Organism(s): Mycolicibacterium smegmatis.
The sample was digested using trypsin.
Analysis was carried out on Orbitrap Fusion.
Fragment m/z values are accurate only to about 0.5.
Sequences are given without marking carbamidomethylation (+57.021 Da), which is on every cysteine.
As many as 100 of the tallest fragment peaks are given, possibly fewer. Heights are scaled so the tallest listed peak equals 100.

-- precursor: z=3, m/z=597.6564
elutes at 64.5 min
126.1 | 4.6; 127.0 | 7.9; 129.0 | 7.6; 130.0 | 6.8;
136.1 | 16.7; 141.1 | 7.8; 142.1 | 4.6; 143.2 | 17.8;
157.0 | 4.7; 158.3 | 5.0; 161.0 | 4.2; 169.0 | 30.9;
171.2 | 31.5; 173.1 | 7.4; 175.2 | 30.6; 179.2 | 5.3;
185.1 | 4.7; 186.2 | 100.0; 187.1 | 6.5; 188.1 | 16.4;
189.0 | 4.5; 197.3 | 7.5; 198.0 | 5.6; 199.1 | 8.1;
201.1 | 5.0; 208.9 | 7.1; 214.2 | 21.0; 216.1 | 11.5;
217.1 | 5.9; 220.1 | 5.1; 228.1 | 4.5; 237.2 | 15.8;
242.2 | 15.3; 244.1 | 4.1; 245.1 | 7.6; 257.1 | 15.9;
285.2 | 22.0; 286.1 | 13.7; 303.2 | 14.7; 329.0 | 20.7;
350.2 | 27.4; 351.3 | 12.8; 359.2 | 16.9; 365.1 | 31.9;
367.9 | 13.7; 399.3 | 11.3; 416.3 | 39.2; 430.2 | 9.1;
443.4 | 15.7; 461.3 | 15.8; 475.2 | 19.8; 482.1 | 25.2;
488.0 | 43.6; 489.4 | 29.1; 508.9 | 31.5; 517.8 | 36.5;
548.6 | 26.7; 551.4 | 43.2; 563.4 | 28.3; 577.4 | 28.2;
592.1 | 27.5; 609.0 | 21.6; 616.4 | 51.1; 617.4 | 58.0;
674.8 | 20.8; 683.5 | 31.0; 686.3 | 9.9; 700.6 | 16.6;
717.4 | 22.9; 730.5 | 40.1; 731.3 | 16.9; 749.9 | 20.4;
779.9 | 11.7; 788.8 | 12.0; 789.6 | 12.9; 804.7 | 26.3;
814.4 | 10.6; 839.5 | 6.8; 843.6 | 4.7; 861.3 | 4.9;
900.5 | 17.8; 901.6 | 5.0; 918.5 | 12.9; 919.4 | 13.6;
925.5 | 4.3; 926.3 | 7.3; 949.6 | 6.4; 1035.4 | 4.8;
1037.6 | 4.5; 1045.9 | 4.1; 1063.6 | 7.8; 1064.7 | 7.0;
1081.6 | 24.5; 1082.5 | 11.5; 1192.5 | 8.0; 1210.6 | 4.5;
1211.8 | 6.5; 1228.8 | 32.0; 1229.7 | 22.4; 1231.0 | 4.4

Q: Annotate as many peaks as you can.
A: 175.2 is y1 +R | 303.2 is y2 +Q | 416.3 is y3 +L | 616.4 is y5 +SI | 717.4 is y6 +T | 918.5 is y8 +NS | 1081.6 is y9 +Y | 1228.8 is y10 +F | 683.5 is y11(2+) +H | 789.6 is y13(2+) +IV | 214.2 is b2 +NV | 563.4 is b5 +IVH | 285.2 is y2-H2O | 399.3 is y3-NH3 | 900.5 is y8-H2O | 1063.6 is y9-H2O | 186.2 is a2 | 592.1 is parent-H2O(3+) | 136.1 is immonium Y | 1082.5 is y9 isotope | 1229.7 is y10 isotope

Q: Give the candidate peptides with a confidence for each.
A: NVIVHFYNSTSILQR (99%)

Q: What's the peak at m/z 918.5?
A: For m/z 918.5, the assignment is y8: the last 8 residues (NSTSILQR), charge 1+.

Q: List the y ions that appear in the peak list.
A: y1, y2, y3, y5, y6, y8, y9, y10, y11 and y13.